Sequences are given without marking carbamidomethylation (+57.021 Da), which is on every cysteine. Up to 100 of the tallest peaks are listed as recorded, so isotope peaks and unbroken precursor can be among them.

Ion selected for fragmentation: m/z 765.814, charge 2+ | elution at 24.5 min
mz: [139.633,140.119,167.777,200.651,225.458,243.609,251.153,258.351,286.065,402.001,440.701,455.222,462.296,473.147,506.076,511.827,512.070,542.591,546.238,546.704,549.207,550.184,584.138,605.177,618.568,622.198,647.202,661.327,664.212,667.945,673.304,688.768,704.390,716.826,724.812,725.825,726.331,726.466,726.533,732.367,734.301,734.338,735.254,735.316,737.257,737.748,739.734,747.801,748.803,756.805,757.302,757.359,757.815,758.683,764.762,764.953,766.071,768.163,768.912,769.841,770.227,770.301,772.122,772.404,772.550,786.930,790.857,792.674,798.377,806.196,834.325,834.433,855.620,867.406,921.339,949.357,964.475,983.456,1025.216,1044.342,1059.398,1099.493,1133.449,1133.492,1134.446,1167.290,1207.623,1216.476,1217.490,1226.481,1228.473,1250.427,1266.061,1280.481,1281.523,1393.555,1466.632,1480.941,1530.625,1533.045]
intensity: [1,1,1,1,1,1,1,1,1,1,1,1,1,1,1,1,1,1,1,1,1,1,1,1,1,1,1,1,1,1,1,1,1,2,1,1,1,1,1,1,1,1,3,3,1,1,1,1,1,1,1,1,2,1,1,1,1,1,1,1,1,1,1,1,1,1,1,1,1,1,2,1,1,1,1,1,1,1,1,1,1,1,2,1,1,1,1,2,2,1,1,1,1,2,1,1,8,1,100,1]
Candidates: {"HIM(+15.99)GQNVADY(+79.97)MR": 0.90}
Bond coverage: 6 of 11
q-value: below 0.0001
Neutral mass: 1529.613 Da
Peaks accounted for: 664.212 y4 | 735.254 y5 | 834.325 y6 | 1133.449 y9 | 1280.481 y10 | 1393.555 y11 | 251.153 b2 | 867.406 b8 | 647.202 y4-NH3 | 1059.398 y8-NH3 | 1216.476 y10-CH4SO | 688.768 y11-NH3²⁺ | 716.826 prec-H3PO4²⁺ | 756.805 prec-H2O²⁺ | 1530.625 prec | 757.302 prec-H2O²⁺ M+1 | 1134.446 y9 M+1 | 1217.490 y10-CH4SO M+1

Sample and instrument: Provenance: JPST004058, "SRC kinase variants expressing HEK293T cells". The analysed material came from Homo sapiens. Sample details: strain: HEK293T; material: cell lysate; extract: TiO2 phosphopeptide enrichment. The digesting enzyme was trypsin.